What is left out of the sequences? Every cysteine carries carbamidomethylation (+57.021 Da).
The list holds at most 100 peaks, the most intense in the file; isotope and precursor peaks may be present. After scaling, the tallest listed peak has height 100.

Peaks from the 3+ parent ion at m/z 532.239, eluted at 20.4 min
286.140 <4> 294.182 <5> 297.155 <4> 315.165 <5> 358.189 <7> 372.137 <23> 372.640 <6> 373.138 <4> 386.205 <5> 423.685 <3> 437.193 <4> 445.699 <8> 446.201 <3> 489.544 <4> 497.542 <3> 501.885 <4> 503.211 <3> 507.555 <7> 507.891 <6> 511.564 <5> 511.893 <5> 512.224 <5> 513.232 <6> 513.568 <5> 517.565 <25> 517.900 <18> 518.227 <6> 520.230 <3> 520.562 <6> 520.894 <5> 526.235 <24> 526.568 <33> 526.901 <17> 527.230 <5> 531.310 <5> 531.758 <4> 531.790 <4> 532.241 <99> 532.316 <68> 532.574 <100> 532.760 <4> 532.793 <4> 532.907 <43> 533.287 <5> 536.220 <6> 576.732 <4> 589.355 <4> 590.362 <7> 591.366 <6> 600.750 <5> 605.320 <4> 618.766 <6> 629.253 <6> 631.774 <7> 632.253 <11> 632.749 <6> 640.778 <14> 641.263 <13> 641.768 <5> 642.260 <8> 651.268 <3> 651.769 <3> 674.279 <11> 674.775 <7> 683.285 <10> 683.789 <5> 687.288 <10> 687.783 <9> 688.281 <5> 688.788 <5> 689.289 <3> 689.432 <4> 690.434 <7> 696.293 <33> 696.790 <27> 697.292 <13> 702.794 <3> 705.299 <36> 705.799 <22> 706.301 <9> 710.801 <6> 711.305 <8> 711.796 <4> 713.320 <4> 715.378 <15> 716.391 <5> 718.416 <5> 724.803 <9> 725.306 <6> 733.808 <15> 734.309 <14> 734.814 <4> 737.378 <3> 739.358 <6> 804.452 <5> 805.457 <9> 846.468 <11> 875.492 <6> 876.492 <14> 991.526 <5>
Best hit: GKEFQDITNETFK plus a calcium ion in place of two protons (+37.947 Da), site not determined (90%)
Protein match: Alkyl hydroperoxide reductase C (ahpC, Q1DC07)
Position in protein: 22-34
Species: Myxococcus xanthus
Neutral mass: 1593.695 Da
Fragment assignments: p+++ iso1 532.574, p+++ 532.241, p+++ iso2 532.907, y11++ 705.299, p-NH3+++ 526.568, y11-H2O++ 696.293, y11-H2O++ iso1 696.790, p-H2O+++ 526.235, b6++ 372.137, y11++ iso1 705.799, p-NH3+++ iso1 526.901, y10++ 640.778, y11-H2O++ iso2 697.292, y10-NH3++ 632.253, y11++ iso2 706.301, b12++ 724.803, y10-H2O++ 631.774, b6++ iso1 372.640, b9++ 536.220, y6 739.358, b12++ iso1 725.306, y12+++ 513.232, y10-NH3++ iso1 632.749, b3 315.165, y2 294.182, y12+++ iso1 513.568, b10++ 600.750, b6++ iso2 373.138, b3-H2O 297.155, b11++ 651.268, b11++ iso1 651.769, y8++ 503.211

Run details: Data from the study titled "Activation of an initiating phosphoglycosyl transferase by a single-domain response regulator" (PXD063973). Biological source: Myxococcus xanthus DK 1622. Experimental condition: strain: DK1622 background; material: cells. The protease here was trypsin. Run on Orbitrap Exploris 480, fragmented with HCD.